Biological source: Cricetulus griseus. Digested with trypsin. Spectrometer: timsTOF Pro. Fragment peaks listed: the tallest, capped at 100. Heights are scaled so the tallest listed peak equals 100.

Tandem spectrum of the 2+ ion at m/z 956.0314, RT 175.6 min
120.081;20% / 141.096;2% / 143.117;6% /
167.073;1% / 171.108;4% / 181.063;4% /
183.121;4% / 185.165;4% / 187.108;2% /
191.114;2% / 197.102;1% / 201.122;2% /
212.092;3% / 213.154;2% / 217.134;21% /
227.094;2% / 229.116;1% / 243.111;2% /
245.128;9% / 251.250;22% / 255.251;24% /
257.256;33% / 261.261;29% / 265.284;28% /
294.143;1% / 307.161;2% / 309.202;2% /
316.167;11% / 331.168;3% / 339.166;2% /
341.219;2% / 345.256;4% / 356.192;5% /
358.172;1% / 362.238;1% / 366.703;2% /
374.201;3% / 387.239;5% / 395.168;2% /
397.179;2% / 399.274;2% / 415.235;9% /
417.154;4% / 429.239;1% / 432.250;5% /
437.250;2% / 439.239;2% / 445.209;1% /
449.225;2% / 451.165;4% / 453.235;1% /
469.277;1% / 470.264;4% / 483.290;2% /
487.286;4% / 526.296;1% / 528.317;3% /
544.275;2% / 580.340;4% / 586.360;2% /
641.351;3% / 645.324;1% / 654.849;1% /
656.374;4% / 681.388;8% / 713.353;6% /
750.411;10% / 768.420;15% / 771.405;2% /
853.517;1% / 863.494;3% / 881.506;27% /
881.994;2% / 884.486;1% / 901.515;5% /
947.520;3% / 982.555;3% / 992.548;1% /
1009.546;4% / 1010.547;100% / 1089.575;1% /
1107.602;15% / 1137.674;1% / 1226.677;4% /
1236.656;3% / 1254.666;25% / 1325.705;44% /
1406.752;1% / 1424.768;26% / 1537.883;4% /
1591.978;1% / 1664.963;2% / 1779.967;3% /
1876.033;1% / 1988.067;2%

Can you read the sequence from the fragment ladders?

The precursor's neutral mass is 1910.048 Da, given m/z 956.0314 and charge 2+.

The y ladder begins at 19.018 (water plus a proton) and is read from the C-terminus:
y ion 374.201: +355.183 = a gap, left open
y ion 487.286: +113.085 = L/I
y ion 586.360: +99.074 = V
y ion 901.515: +315.155 = a gap, left open
From the end of the y ladder to the whole peptide (MH+): 1009.54 = a gap, left open

b-ion ladder, read starting at the N-terminus, from a single proton (1.007):
b1 362.238: +361.231 = G with the terminal +304.21
b3 580.340: +218.102 = perhaps A + F (order unknown)
b4 681.388: +101.048 = T
b5 768.420: +87.032 = S
b6 881.506: +113.086 = L/I
b7 1010.547: +129.041 = E
b8 1107.602: +97.055 = P
b9 1254.666: +147.064 = F
b10 1325.705: +71.039 = A
b11 1424.768: +99.063 = V
b ion 1779.967: +355.199 = a gap, left open
MH+ less water exceeds the last b ion by 113.08, corresponding to L/I

From b 1779.967, y 374.201 and the neutral mass: 242.11 = perhaps N + Q (order unknown)

The steps fix [TMTpro]-G[gap 218.102]TSLEPFAVL[gap 242.11]L, where a mass stands for residues that they leave open. L = Leu or Ile.

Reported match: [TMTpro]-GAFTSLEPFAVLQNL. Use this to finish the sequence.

218.102: AF, 218.106 by calculation
242.11: QN, 242.102 by calculation
Its calculated mass is 1910.047 Da, and the precursor gives 1910.048.

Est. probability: 0.99
Labelled peaks: [(120.081, "F immonium"), (201.122, "internal SL"), (217.134, "internal PF-CO"), (229.116, "y2-NH3"), (243.111, "internal QN"), (245.128, "internal PF"), (316.167, "internal PFA"), (341.219, "internal VLQ"), (356.192, "y3-H2O"), (362.238, "b1"), (374.201, "y3"), (415.235, "internal PFAV"), (445.209, "internal EPFA"), (469.277, "y4-H2O"), (470.264, "y4-NH3"), (487.286, "y4"), (528.317, "internal PFAVL"), (580.340, "b3"), (586.360, "y5"), (656.374, "internal PFAVLQ"), (681.388, "b4"), (750.411, "b5-H2O"), (768.420, "b5"), (863.494, "b6-H2O"), (881.506, "b6"), (884.486, "y8-NH3"), (901.515, "y8"), (947.520, "precursor-NH3++"), (982.555, "a7"), (992.548, "b7-H2O"), (1010.547, "b7"), (1089.575, "b8-H2O"), (1107.602, "b8"), (1226.677, "a9"), (1236.656, "b9-H2O"), (1254.666, "b9"), (1325.705, "b10"), (1406.752, "b11-H2O"), (1424.768, "b11"), (1779.967, "b14")]